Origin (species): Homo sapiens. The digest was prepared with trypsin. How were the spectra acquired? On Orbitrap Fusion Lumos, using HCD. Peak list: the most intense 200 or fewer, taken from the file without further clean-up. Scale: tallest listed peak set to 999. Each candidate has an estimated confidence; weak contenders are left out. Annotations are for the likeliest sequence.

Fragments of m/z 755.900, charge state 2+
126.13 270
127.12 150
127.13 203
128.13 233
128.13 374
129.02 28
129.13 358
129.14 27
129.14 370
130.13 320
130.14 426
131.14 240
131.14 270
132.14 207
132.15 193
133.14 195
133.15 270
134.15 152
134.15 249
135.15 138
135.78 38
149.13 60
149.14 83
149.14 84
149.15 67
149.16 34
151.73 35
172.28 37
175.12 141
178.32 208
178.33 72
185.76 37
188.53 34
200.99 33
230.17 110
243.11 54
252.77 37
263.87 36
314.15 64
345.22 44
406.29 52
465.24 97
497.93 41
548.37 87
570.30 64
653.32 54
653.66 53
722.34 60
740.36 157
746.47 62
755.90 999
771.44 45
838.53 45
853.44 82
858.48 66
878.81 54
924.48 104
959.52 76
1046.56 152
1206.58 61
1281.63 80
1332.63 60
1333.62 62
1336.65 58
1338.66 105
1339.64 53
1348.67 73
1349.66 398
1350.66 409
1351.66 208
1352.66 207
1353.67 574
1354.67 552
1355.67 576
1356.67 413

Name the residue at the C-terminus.
Arginine (R)

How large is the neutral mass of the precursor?
With 1.00728 as the proton mass, (m/z − 1.00728) × 2 = 1509.785 Da.

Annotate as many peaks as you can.
y1+ +R: 175.12
y3+ +AV: 345.22
y7+: 771.44
y8+ +S: 858.48
y9+ +T: 959.52
y10+ +S: 1046.56
b1+ +(+304.21)-C(+57.02): 465.24
b3+ +ST: 653.32
b4+ +S: 740.36
b5+ +I: 853.44
b6+ +A: 924.48
y5-NH3+: 570.30
b4-H2O+: 722.34
prec++: 755.90
internal-ANQ: 314.15
tag reporter: 126.13
tag reporter: 127.12
tag reporter: 127.13
tag reporter: 128.13
tag reporter: 128.13
tag reporter: 129.13
tag reporter: 129.14
tag reporter: 129.14
tag reporter: 130.13
tag reporter: 130.14
tag reporter: 131.14
tag reporter: 131.14
tag reporter: 132.14
tag reporter: 132.15
tag reporter: 133.14
tag reporter: 133.15
tag reporter: 134.15
tag reporter: 134.15
tag reporter: 135.15

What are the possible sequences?
(+304.21)-C(+57.02)STSIANQAVR
Probability: 99%

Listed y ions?
y1, y3, y7, y8, y9 and y10.